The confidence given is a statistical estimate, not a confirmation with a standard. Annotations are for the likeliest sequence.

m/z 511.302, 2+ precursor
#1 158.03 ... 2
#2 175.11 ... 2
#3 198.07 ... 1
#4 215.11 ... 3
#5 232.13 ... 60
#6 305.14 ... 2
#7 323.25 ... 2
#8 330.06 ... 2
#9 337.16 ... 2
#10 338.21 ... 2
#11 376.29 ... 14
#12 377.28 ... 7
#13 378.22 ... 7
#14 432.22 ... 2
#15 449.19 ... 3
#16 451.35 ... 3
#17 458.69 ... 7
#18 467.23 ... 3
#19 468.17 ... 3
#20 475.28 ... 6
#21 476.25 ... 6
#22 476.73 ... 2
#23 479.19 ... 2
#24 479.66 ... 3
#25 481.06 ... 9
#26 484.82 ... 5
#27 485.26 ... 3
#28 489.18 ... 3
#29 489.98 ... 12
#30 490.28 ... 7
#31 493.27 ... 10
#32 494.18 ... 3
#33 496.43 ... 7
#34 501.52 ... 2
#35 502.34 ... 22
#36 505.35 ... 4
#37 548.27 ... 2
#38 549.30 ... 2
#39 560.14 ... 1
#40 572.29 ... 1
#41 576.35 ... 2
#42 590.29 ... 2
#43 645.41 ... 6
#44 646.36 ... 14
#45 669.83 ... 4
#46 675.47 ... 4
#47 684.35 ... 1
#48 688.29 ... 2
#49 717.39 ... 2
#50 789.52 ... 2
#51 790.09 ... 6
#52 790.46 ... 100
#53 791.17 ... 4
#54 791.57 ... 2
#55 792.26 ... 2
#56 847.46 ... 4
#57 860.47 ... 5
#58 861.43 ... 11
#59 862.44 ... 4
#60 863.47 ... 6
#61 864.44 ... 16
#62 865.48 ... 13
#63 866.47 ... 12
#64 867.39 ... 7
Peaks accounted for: y1 (175.11) | y2 (232.13) | y6 (646.36) | b1 (376.29) | b3 (576.35) | b4 (675.47) | b5 (790.46) | b6 (847.46) | precursor-H2O^2 (502.34)
First choice: [+304.2071]-ALSVDGR (tentative, 45%); [+304.2071]-AVTVDGR (doubtful, 25%)
Another sequence also explains some of the peaks.
Neutral mass: 1020.589 Da

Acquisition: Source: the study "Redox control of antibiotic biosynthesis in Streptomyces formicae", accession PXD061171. The sample under study is from Streptomyces formicae. Recorded for this sample: material: whole-cell biomass; medium: SFM agar; time: 5 days growth. The proteins had been digested by trypsin. Measured on Orbitrap Eclipse (CID). Expect fragment mass errors of up to 0.5 m/z.